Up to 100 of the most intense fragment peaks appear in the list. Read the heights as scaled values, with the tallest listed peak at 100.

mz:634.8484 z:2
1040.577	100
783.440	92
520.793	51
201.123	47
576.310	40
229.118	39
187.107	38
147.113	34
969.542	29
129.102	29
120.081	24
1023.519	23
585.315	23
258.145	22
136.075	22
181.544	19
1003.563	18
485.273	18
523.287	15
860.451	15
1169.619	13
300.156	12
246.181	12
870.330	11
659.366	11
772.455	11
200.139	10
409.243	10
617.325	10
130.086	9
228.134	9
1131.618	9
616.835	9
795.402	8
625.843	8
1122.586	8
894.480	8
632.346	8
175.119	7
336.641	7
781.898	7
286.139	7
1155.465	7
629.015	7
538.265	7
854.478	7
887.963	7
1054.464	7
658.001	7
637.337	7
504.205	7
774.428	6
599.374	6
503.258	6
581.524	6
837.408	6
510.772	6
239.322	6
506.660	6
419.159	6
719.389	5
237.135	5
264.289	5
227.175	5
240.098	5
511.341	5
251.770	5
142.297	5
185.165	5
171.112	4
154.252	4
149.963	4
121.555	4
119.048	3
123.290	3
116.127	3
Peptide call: VEAK(cm)FINYVK
Confidence: 0.75
Precursor neutral mass: 1267.682 Da
Marked peaks: imm(F) (120.08), y1-H2O (129.10), y1-NH3 (130.09), imm(Y) (136.08), y1 (147.11), int. IN-CO (200.14), a2 (201.12), int. IN (228.13), b2 (229.12), y2 (246.18), int. AK(cm) (258.15), b3 (300.16), y3 (409.24), y7 2+ (485.27), b8-H2O 2+ (503.26), y8 2+ (520.79), y4 (523.29), int. FINY (538.27), y9-H2O 2+ (576.31), y9 2+ (585.32), precursor-H2O 2+ (625.84), y6 (783.44), b7 (860.45), y7 (969.54), b8 (1023.52), y8 (1040.58), b9 (1122.59), y9 (1169.62)

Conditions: Sample source (organism): Homo sapiens. The sample: strain: JVM2; material: nuclear protein extract; genotype: BioID2 only (control); treatment: doxycycline 0.1 ug/mL and biotin 50 uM; time: 24 h; extract: streptavidin pull-down of biotinylated proteins. The enzyme used for digestion was trypsin. Instrument = Orbitrap Fusion Lumos; fragmentation = HCD.